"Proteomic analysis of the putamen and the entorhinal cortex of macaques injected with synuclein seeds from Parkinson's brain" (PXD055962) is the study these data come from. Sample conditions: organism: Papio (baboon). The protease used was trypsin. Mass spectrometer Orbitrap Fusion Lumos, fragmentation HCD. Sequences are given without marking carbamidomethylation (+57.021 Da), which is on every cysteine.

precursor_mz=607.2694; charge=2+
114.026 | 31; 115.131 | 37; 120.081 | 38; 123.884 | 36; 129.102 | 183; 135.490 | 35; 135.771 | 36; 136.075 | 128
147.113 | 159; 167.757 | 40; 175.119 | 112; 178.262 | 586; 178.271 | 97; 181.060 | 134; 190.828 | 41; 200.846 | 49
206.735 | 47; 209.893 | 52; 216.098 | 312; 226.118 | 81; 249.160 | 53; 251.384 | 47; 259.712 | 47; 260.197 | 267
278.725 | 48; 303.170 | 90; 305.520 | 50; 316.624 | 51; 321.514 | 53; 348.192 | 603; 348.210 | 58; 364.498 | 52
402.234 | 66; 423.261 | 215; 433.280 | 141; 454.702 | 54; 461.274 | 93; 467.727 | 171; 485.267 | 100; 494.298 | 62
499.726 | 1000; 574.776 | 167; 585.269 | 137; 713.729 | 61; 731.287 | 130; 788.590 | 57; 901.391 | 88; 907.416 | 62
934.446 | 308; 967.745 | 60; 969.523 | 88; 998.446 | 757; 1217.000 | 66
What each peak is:
147.113,y1
731.287,y5
901.391,y7
998.446,y8
499.726,y8++
216.098,b2
129.102,y1-H2O
934.446,y8-CH4SO
467.727,y8-CH4SO++
136.075,immonium Y
Possible identities:
- SQPGLCNM[+15.9949]YK (probable, 90%)
Modifications: oxidation on M8
Monoisotopic mass: 1212.5267 Da
Error: -2.0 ppm
Protein: Myelin basic protein (MBP, A0A8I5NVH2)
Location: 222-231
Precursor neutral mass: 1212.524 Da
Stretches of unproven order: S1-Q2, G4-L5, C6-Y9